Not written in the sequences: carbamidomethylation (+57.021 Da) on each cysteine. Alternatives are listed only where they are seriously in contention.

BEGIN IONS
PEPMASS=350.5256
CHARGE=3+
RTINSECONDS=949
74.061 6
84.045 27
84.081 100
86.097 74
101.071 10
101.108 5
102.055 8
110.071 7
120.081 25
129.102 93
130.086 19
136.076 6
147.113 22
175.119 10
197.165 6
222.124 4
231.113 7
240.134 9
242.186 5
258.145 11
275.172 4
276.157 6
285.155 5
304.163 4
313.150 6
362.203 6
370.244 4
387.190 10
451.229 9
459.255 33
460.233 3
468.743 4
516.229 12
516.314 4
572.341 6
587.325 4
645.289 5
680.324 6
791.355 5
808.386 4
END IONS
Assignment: LKQFQEEK 99%
Mods: none | Chemical formula: C47H76N12O15 | Mass error: -0.3 ppm | Bond coverage: 5 of 7 | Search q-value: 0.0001 | Stretches of unproven order: F4-E6
Ions assigned: 74.06: y1++, 84.05: immonium E-H2O, 84.08: immonium K-NH3, 86.10: immonium L/I, 101.07: immonium Q, 101.11: immonium K, 102.06: immonium E, 120.08: immonium F, 129.10: y1-H2O, 130.09: y1-NH3, 147.11: y1, 242.19: b2, 258.15: y2-H2O, 276.16: y2, 370.24: b3, 387.19: y3-H2O, 460.23: y7-NH3++, 468.74: y7++, 516.23: y4-NH3, 680.32: y5, 791.36: y6-NH3, 808.39: y6

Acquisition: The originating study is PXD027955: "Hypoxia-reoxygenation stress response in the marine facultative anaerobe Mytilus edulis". Sample from Mytilus edulis. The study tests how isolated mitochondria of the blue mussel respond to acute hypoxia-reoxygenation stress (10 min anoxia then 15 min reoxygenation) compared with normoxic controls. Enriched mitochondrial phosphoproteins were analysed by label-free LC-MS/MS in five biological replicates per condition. Experimental condition: material: digestive gland mitochondria; extract: phosphoprotein enrichment; treatment: hypoxia-reoxygenation (10 min anoxia, 15 min reoxygenation). Proteolysis was carried out with trypsin. Measured on Q Exactive.